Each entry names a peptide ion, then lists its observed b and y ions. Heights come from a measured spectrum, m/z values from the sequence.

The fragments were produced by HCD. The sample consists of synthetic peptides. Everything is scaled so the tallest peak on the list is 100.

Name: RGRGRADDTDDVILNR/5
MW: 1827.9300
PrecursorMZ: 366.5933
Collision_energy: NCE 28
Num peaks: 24
175.119 5 y1
185.619 1 b3²⁺
201.627 1 y3²⁺
214.130 1 b2
257.144 3 b7³⁺
258.169 1 y4²⁺
289.162 6 y2
292.180 1 b5²⁺
295.486 7 b8³⁺
327.699 1 b6²⁺
329.169 1 b9³⁺
367.511 14 b10³⁺
385.212 4 b7²⁺
402.246 32 y3
405.854 100 b11³⁺
427.252 1 b4
438.876 3 b12³⁺
442.726 1 b8²⁺
493.250 1 b9²⁺
515.330 7 y4
550.763 2 b10²⁺
588.281 1 y10²⁺
608.277 8 b11²⁺
657.811 1 b12²⁺

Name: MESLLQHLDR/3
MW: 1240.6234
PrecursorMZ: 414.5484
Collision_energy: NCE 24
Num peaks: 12
175.119 17 y1
261.090 25 b2
270.648 8 y4²⁺
290.146 12 y2
391.219 31 y6²⁺
403.230 14 y3
447.761 11 y7²⁺
491.277 100 y8²⁺
540.289 43 y4
555.799 70 y9²⁺
668.347 15 y5
781.432 19 y6

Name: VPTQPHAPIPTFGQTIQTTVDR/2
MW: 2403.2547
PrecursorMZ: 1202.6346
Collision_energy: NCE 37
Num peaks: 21
175.119 62 y1
197.128 21 b2
290.146 9 y2
426.235 47 b4
490.262 10 y4
591.310 10 y5
633.328 11 y11²⁺
660.346 20 b6
719.368 12 y6
731.383 34 b7
732.378 20 y13²⁺
941.495 12 y17²⁺
1061.559 9 y9
1118.580 17 y10
1265.648 11 y11
1366.696 11 y12
1463.749 71 y13
1673.886 100 y15
1744.923 26 y16
1881.982 8 y17
1979.035 12 y18

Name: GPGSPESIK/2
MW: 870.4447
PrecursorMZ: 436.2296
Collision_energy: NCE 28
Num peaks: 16
147.113 9 y1
155.081 33 b2
212.103 10 b3
260.197 2 y2
287.166 4 y5²⁺
299.135 21 b4
330.682 1 y6²⁺
347.229 8 y3
407.719 65 y8²⁺
476.271 1 y4
573.324 69 y5
612.262 1 b7
660.356 16 y6
717.378 100 y7
725.346 1 b8
814.430 1 y8

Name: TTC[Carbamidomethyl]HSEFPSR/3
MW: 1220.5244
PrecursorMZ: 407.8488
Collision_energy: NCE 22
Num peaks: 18
180.106 16 y3²⁺
203.103 17 b2
253.640 7 y4²⁺
262.151 5 y2
294.116 2 b5²⁺
358.637 8 b6²⁺
359.204 71 y3
361.677 2 y6²⁺
430.206 15 y7²⁺
432.171 6 b7²⁺
506.272 23 y4
510.222 100 y8²⁺
560.746 82 y9²⁺
635.315 4 y5
716.267 14 b6
722.347 12 y6
859.406 3 y7
863.335 4 b7

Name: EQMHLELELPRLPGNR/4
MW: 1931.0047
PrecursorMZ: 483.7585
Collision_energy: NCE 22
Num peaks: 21
222.122 1 y4²⁺
258.108 1 b2
270.496 5 y7³⁺
308.191 4 y8³⁺
346.183 1 y3
351.205 1 y9³⁺
388.900 8 y10³⁺
405.241 100 y7²⁺
441.213 1 b7²⁺
443.236 2 y4
461.783 44 y8²⁺
469.609 2 y12³⁺
505.734 1 b8²⁺
515.295 18 y13³⁺
526.304 67 y9²⁺
558.975 46 y14³⁺
582.846 43 y10²⁺
601.661 2 y15³⁺
647.367 4 y11²⁺
703.909 5 y12²⁺
772.439 1 y13²⁺

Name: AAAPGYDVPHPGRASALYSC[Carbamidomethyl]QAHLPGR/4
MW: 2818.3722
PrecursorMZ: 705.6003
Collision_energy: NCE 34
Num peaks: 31
143.081 92 b2
175.119 41 y1
214.119 20 b3
290.172 12 y5²⁺
311.171 6 b4
329.193 100 y3
389.720 5 y7²⁺
442.277 35 y4
469.735 10 y8²⁺
513.251 12 y9²⁺
579.336 40 y5
614.313 23 y17³⁺
650.373 31 y6
659.999 10 y18³⁺
692.350 82 y19³⁺
725.373 17 y20³⁺
763.715 7 y21³⁺
778.432 15 y7
816.418 8 b17²⁺
837.077 17 y23³⁺
869.428 15 y24³⁺
920.965 79 y17²⁺
938.463 15 y8
979.463 10 b10
989.495 6 y18²⁺
1025.495 14 y9
1038.021 61 y19²⁺
1087.555 11 y20²⁺
1145.069 7 y21²⁺
1188.558 8 y10
1189.558 10 b23²⁺

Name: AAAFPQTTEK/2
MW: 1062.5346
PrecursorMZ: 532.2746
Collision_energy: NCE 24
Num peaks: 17
143.081 16 b2
147.113 3 y1
214.119 33 b3
276.155 1 y2
352.185 16 y6²⁺
361.187 11 b4
377.203 1 y3
425.719 12 y7²⁺
458.240 1 b5
461.237 3 y8²⁺
478.251 2 y4
586.298 1 b6
606.309 2 y5
703.362 100 y6
850.430 20 y7
921.468 24 y8
992.505 1 y9